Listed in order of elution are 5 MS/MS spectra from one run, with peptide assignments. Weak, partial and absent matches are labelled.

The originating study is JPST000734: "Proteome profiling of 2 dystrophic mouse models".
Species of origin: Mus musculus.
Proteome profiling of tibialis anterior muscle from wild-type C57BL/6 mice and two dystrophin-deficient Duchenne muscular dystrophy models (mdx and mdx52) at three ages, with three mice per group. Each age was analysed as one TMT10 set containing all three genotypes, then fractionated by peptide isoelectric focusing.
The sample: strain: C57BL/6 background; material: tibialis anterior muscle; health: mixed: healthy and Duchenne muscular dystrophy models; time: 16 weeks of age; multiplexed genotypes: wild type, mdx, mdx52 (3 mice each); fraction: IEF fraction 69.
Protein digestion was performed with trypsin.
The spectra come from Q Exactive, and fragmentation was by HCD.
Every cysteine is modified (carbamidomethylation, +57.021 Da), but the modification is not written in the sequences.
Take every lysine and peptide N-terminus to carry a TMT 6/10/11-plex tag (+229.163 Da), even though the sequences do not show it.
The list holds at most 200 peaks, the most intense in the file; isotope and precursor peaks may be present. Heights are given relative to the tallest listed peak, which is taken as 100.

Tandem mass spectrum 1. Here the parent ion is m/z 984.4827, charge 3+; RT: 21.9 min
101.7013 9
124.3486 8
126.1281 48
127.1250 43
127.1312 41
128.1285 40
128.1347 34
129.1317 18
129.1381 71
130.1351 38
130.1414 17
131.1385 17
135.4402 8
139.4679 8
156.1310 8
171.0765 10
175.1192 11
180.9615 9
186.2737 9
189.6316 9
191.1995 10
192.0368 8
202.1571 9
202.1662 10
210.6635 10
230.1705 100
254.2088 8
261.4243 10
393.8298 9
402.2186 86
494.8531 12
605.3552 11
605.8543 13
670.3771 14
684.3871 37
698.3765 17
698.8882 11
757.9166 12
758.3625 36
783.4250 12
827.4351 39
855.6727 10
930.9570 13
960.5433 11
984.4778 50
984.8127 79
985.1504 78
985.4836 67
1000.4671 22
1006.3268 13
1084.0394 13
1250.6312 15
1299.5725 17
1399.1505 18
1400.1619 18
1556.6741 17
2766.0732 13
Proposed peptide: GDAGPAGPKGEP[Oxidation]GSP[Oxidation]GENGAP[Oxidation]GQMGPR
Confidence in the match: 0.20
Runners-up: GDAGPAGPKGEP[Oxidation]GSP[Oxidation]GENGAPGQM[Oxidation]GPR (0.15)
Neutral mass: 2950.426 Da
Labelled peaks, taking the likeliest candidate: 175.1192 y1, 758.3625 y7, 1000.4671 y10, 1299.5725 y13, 1556.6741 y16, 402.2186 b2, 698.3765 b6, 605.3552 b9²⁺, 783.4250 b13²⁺, 670.3771 a6, 984.4778 parent³⁺, 230.1705 whole tag, 126.1281 reporter ion, 127.1250 reporter ion, 127.1312 reporter ion, 128.1285 reporter ion, 128.1347 reporter ion, 129.1317 reporter ion, 129.1381 reporter ion, 130.1351 reporter ion, 130.1414 reporter ion, 131.1385 reporter ion, 605.8543 b9²⁺+i, 984.8127 parent³⁺+i, 985.1504 parent³⁺+2i, 985.4836 parent³⁺+3i

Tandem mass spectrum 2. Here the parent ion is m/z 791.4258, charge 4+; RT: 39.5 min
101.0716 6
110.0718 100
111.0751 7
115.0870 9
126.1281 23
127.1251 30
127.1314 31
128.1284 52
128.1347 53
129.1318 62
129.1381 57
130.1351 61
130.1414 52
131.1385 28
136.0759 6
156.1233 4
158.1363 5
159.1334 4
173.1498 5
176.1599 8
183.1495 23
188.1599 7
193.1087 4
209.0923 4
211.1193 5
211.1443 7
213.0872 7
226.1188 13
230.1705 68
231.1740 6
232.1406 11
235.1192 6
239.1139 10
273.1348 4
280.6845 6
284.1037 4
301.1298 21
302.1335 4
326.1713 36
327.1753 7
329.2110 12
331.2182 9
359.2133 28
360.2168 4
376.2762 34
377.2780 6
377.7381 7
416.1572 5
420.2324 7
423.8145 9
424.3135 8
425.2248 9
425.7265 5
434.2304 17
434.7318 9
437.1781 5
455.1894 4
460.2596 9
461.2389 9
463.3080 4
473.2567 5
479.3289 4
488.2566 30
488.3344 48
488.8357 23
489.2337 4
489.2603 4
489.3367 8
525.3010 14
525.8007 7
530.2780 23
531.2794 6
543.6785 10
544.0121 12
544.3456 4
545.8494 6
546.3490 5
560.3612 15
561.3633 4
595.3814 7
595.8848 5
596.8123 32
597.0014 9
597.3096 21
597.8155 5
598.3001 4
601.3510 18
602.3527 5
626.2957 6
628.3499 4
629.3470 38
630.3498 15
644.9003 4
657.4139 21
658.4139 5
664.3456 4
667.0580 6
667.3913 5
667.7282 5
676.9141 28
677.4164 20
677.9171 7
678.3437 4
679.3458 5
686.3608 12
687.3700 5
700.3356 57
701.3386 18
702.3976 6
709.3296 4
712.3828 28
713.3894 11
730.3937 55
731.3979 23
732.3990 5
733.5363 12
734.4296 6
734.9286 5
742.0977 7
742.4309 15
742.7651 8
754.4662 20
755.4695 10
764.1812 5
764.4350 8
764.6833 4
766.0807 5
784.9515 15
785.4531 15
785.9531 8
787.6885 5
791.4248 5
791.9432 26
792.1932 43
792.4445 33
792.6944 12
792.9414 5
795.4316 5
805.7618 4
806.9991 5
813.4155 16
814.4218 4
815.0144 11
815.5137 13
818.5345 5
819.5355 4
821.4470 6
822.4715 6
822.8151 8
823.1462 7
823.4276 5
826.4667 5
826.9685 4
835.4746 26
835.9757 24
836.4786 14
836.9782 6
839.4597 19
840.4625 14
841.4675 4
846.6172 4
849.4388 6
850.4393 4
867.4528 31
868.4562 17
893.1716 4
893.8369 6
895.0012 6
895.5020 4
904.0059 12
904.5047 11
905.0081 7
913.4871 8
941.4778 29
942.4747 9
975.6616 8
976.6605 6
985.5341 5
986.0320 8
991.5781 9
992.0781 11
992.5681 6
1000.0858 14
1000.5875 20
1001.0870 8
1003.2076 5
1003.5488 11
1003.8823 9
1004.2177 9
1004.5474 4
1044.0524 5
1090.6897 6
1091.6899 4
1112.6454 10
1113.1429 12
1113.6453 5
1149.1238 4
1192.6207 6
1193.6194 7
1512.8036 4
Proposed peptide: ENGVTHPIDYHTTDYVDEIKK via the M+1 peak
Confidence in the match: 0.99
Runners-up: nothing close
Neutral mass: 3161.674 Da (M+1 peak)
Order not shown by the fragments: P7-D9
Labelled peaks: 376.2762 y1, 733.5363 y2, 846.6172 y3, 423.8145 y3²⁺, 975.6616 y4, 488.3344 y4²⁺, 1090.6897 y5, 545.8494 y5²⁺, 595.3814 y6²⁺, 676.9141 y7²⁺, 734.4296 y8²⁺, 784.9515 y9²⁺, 835.4746 y10²⁺, 904.0059 y11²⁺, 985.5341 y12²⁺, 359.2133 b1, 473.2567 b2, 530.2780 b3, 629.3470 b4, 730.3937 b5, 867.4528 b6, 434.2304 b6²⁺, 1192.6207 b9, 596.8123 b9²⁺, 678.3437 b10²⁺, 479.3289 y4-H2O²⁺, 826.4667 y10-H2O²⁺, 895.0012 y11-H2O²⁺, 712.3828 b5-H2O, 849.4388 b6-H2O, 425.2248 b6-H2O²⁺, 331.2182 a1, 601.3510 a4, 702.3976 a5, 839.4597 a6, 183.1495 int. PI-CO, 211.1193 int. TH-CO, 211.1443 int. PI, 235.1192 int. HP, 239.1139 int. TH, 273.1348 int. YH-CO, 301.1298 int. YH, 326.1713 int. PID, 416.1572 int. DYH, 455.1894 int. HTTD, 489.2337 int. PIDY, 626.2957 int. PIDYH, 110.0718 imm H, 136.0759 imm Y, 230.1705 whole tag, 126.1281 reporter ion, 127.1251 reporter ion, 127.1314 reporter ion, 128.1284 reporter ion, 128.1347 reporter ion, 129.1318 reporter ion, 129.1381 reporter ion, 130.1351 reporter ion, 130.1414 reporter ion, 131.1385 reporter ion, 111.0751 imm H+i, 231.1740 whole tag+i, 302.1335 int. YH+i, 327.1753 int. PID+i, 360.2168 b1+i, 377.2780 y1+i, 424.3135 y3²⁺+i, 425.7265 b6-H2O²⁺+i, 434.7318 b6²⁺+i, 488.8357 y4²⁺+i, 489.3367 y4²⁺+2i, 531.2794 b3+i, 546.3490 y5²⁺+i, 595.8848 y6²⁺+i, 597.3096 b9²⁺+i, 597.8155 b9²⁺+2i, 602.3527 a4+i, 630.3498 b4+i, 677.4164 y7²⁺+i, 677.9171 y7²⁺+2i, 713.3894 b5-H2O+i, 731.3979 b5+i, 732.3990 b5+2i, 734.9286 y8²⁺+i, 785.4531 y9²⁺+i, 785.9531 y9²⁺+2i, 826.9685 y10-H2O²⁺+i, 835.9757 y10²⁺+i, 836.4786 y10²⁺+2i, 836.9782 y10²⁺+3i, 840.4625 a6+i, 841.4675 a6+2i, 850.4393 b6-H2O+i, 868.4562 b6+i, 895.5020 y11-H2O²⁺+i, 904.5047 y11²⁺+i, 905.0081 y11²⁺+2i, 976.6605 y4+i, 986.0320 y12²⁺+i, 1091.6899 y5+i, 1193.6194 b9+i

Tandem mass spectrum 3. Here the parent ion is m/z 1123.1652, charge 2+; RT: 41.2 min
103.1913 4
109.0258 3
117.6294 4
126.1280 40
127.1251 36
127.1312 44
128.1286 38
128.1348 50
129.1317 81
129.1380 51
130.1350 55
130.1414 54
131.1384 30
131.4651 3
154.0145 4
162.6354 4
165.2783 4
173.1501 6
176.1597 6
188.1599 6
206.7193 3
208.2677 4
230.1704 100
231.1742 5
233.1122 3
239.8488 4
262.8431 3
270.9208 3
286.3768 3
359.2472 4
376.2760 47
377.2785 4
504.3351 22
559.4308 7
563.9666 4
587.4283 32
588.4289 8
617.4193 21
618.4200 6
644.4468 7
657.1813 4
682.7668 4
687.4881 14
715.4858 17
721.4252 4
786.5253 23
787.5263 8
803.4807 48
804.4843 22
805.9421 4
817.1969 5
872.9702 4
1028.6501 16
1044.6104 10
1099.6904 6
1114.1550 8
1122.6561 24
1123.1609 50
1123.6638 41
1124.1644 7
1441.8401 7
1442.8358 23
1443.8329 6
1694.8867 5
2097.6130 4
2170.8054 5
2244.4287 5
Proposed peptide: KGAAIEALNDGELQK via the M+1 peak
Confidence in the match: 0.99
Runners-up: nothing close
Neutral mass: 2244.316 Da (M+1 peak)
Order not shown by the fragments: I5-E6, L8-D10, G11-E12
Labelled peaks: 376.2760 y1, 504.3351 y2, 617.4193 y3, 803.4807 y5, 587.4283 b1, 644.4468 b2, 715.4858 b3, 786.5253 b4, 1028.6501 b6, 1099.6904 b7, 1441.8401 b10, 721.4252 b10²⁺, 359.2472 y1-NH3, 805.9421 b12-NH3²⁺, 559.4308 a1, 687.4881 a3, 1114.1550 parent-NH3²⁺, 1122.6561 parent²⁺, 230.1704 whole tag, 126.1280 reporter ion, 127.1251 reporter ion, 127.1312 reporter ion, 128.1286 reporter ion, 128.1348 reporter ion, 129.1317 reporter ion, 129.1380 reporter ion, 130.1350 reporter ion, 130.1414 reporter ion, 131.1384 reporter ion, 231.1742 whole tag+i, 377.2785 y1+i, 588.4289 b1+i, 618.4200 y3+i, 787.5263 b4+i, 804.4843 y5+i, 1123.1609 parent²⁺+i, 1123.6638 parent²⁺+2i, 1124.1644 parent²⁺+3i, 1442.8358 b10+i, 1443.8329 b10+2i

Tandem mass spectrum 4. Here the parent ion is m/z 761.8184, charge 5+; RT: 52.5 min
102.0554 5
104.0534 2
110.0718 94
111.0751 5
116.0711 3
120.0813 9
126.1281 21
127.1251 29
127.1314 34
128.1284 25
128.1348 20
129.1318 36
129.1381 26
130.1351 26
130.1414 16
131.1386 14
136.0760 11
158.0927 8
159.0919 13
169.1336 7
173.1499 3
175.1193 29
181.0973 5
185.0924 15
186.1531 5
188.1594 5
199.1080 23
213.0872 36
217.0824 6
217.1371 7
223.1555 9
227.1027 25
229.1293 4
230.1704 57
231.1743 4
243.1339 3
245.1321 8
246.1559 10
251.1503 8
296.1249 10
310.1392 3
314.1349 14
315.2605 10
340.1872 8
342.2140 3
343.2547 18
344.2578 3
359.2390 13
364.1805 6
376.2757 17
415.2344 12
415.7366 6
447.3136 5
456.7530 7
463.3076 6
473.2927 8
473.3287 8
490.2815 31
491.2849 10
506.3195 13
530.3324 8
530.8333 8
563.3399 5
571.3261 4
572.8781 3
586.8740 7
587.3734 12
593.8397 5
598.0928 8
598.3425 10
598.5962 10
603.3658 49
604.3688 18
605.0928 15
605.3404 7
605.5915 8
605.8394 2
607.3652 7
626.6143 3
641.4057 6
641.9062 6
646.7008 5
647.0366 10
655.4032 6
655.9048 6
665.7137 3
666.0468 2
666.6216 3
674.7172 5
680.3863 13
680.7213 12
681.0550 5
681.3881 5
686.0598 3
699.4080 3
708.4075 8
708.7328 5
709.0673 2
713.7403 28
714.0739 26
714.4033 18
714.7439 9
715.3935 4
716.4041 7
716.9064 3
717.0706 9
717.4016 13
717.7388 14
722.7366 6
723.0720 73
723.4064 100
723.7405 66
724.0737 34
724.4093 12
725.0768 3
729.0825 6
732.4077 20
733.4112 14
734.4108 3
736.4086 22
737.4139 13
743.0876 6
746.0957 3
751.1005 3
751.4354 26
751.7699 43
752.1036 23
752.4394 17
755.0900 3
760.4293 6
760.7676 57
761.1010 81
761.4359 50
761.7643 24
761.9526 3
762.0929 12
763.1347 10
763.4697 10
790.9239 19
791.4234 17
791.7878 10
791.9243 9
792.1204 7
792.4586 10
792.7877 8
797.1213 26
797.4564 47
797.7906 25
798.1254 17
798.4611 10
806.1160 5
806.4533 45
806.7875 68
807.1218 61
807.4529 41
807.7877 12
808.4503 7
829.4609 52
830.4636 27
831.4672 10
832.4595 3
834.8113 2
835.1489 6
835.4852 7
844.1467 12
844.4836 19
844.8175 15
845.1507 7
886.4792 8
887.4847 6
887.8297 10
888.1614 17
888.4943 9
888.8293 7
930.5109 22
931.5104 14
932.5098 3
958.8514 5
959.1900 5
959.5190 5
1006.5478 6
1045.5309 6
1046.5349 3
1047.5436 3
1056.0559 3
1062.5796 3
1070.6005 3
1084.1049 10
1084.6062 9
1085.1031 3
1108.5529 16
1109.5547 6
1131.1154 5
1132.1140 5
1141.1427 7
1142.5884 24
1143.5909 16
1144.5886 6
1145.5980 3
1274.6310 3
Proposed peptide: LYTEAWDKDKTQIHIMPDTPEIMLAR via the M+2 peak
Confidence in the match: 0.99
Runners-up: nothing close
Neutral mass: 3804.056 Da (M+2 peak)
Order not shown by the fragments: A5-D7, K8-D9, I13-H14
Labelled peaks: 175.1193 y1, 246.1559 y2, 359.2390 y3, 490.2815 y4, 603.3658 y5, 732.4077 y6, 829.4609 y7, 415.2344 y7²⁺, 930.5109 y8, 1045.5309 y9, 1142.5884 y10, 343.2547 b1, 506.3195 b2, 607.3652 b3, 736.4086 b4, 1108.5529 b7, 790.9239 b9²⁺, 646.7008 b10³⁺, 680.3863 b11³⁺, 1084.1049 b12²⁺, 723.0720 b12³⁺, 806.4533 b14³⁺, 844.1467 b15³⁺, 887.8297 b16³⁺, 158.0927 y1-NH3, 229.1293 y2-NH3, 342.2140 y3-NH3, 456.7530 y8-H2O²⁺, 315.2605 a1, 181.0973 int. TP-H2O, 185.0924 int. PD-CO, 199.1080 int. TP, 213.0872 int. PD, 217.0824 int. DT, 217.1371 int. IM-CO, 223.1555 int. IH-CO, 227.1027 int. PE, 243.1339 int. EI, 245.1321 int. IM, 251.1503 int. IH, 296.1249 int. PDT-H2O, 314.1349 int. PDT, 340.1872 int. PEI, 473.2927 int. DK, 587.3734 int. KTQ, 102.0554 imm E, 104.0534 imm M, 110.0718 imm H, 136.0760 imm Y, 159.0919 imm W, 230.1704 whole tag, 126.1281 reporter ion, 127.1251 reporter ion, 127.1314 reporter ion, 128.1284 reporter ion, 128.1348 reporter ion, 129.1318 reporter ion, 129.1381 reporter ion, 130.1351 reporter ion, 130.1414 reporter ion, 131.1386 reporter ion, 111.0751 imm H+i, 231.1743 whole tag+i, 344.2578 b1+i, 415.7366 y7²⁺+i, 491.2849 y4+i, 604.3688 y5+i, 647.0366 b10³⁺+i, 680.7213 b11³⁺+i, 681.0550 b11³⁺+2i, 681.3881 b11³⁺+3i, 723.4064 b12³⁺+i, 723.7405 b12³⁺+2i, 724.0737 b12³⁺+3i, 733.4112 y6+i, 734.4108 y6+2i, 737.4139 b4+i, 791.4234 b9²⁺+i, 791.9243 b9²⁺+2i, 806.7875 b14³⁺+i, 807.1218 b14³⁺+2i, 807.4529 b14³⁺+3i, 830.4636 y7+i, 831.4672 y7+2i, 844.4836 b15³⁺+i, 844.8175 b15³⁺+2i, 845.1507 b15³⁺+3i, 888.1614 b16³⁺+i, 888.4943 b16³⁺+2i, 888.8293 b16³⁺+3i, 931.5104 y8+i, 932.5098 y8+2i, 1046.5349 y9+i, 1047.5436 y9+2i, 1084.6062 b12²⁺+i, 1085.1031 b12²⁺+2i, 1109.5547 b7+i, 1143.5909 y10+i, 1144.5886 y10+2i, 1145.5980 y10+3i

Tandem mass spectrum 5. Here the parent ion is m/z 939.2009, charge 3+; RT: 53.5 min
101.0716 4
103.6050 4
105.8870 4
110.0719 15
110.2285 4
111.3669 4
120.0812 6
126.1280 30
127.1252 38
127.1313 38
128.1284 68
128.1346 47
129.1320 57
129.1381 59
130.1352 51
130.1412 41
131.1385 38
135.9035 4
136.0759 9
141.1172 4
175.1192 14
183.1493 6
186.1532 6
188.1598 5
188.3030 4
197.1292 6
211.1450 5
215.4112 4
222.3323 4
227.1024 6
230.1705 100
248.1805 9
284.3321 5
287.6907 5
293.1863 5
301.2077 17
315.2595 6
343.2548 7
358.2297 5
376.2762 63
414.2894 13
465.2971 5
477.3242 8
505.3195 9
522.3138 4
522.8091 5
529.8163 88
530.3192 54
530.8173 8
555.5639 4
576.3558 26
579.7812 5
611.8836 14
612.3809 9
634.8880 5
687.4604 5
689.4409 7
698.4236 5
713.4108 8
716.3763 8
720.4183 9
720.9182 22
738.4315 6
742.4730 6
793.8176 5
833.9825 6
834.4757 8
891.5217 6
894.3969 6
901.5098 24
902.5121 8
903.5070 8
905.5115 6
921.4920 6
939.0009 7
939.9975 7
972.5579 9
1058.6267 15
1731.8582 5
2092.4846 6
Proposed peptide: no peptide assigned
Neutral mass: 2814.581 Da